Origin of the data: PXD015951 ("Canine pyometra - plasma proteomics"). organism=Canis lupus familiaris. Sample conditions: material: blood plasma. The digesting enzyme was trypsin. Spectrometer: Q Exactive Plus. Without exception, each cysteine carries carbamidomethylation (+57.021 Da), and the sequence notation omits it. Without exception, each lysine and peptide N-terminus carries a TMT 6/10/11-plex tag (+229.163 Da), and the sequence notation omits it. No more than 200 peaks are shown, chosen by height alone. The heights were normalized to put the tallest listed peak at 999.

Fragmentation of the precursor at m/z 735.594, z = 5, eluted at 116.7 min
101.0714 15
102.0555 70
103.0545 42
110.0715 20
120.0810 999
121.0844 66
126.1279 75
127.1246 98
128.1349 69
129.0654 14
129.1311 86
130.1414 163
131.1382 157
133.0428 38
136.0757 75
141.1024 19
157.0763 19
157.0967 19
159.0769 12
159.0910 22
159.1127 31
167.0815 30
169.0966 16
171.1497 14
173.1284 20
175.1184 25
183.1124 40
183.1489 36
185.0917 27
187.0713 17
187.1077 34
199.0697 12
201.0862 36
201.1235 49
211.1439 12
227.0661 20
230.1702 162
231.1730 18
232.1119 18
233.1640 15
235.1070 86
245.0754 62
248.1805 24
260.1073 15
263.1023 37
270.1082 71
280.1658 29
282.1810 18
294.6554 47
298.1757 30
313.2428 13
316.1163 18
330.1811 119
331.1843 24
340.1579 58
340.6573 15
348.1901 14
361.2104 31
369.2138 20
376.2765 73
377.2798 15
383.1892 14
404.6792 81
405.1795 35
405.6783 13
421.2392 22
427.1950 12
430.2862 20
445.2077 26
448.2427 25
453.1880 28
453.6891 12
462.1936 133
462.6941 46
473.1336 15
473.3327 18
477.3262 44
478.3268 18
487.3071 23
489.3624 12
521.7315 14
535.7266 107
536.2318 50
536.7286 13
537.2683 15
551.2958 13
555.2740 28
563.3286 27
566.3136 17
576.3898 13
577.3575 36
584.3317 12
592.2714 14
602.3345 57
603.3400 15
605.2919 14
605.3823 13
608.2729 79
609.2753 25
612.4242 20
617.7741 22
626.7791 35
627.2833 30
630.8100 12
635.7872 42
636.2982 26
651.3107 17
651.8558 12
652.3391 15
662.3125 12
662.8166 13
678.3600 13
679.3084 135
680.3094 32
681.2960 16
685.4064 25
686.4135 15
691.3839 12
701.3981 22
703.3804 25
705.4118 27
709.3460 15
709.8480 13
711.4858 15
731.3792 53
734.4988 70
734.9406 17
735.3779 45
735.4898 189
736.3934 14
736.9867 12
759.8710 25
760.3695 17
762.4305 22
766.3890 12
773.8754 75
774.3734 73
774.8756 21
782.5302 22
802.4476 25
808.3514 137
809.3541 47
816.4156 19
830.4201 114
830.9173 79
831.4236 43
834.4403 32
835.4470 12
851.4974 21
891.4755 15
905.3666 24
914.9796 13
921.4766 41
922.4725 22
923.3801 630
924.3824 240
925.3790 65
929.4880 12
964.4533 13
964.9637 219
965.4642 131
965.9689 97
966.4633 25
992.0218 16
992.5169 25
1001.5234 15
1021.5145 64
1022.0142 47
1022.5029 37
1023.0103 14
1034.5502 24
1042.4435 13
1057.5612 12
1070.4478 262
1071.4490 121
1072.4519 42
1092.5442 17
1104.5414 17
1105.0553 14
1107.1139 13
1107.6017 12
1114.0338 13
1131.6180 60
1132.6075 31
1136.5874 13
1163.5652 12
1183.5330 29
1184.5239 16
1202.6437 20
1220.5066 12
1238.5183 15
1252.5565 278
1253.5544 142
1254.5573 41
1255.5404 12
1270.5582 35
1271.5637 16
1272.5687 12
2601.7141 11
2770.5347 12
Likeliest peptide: LSFQGESAGLLRPGADATLVCVAPLSGVDFQLR, strong
PTMs: only the fixed ones; Intensity explained: 29%; Precursor neutral mass: 3672.934 Da; Order taken from the database: L1-S2, S7-D16, A17-L19, C21-V22, G27-V28, F30-L32
Fragment matches: [(101.0714, "imm. Q"), (102.0555, "imm. E"), (120.0810, "imm. F"), (121.0844, "imm. F isotope"), (126.1279, "tag reporter"), (127.1246, "tag reporter"), (128.1349, "tag reporter"), (129.1311, "tag reporter"), (130.1414, "tag reporter"), (131.1382, "tag reporter"), (133.0428, "imm. C(cam)"), (175.1184, "y1+"), (230.1702, "intact tag"), (231.1730, "intact tag isotope"), (280.1658, "int(PLS-H2O)"), (282.1810, "int(APL)"), (298.1757, "int(PLS)"), (369.2138, "int(APLS)"), (430.2862, "b2+"), (462.1936, "int(FQGE)"), (563.3286, "y4+"), (566.3136, "y10++"), (577.3575, "b3+"), (678.3600, "y5+"), (705.4118, "b4+"), (731.3792, "y13++"), (762.4305, "b5+"), (834.4403, "y7+"), (835.4470, "y7+ isotope"), (891.4755, "b6+"), (914.9796, "b16++"), (921.4766, "y8+"), (922.4725, "y8+ isotope"), (992.0218, "b18-H2O++"), (992.5169, "b18-NH3++"), (1034.5502, "y9+"), (1057.5612, "b19++"), (1107.1139, "b20++"), (1131.6180, "y10+"), (1202.6437, "y11+")]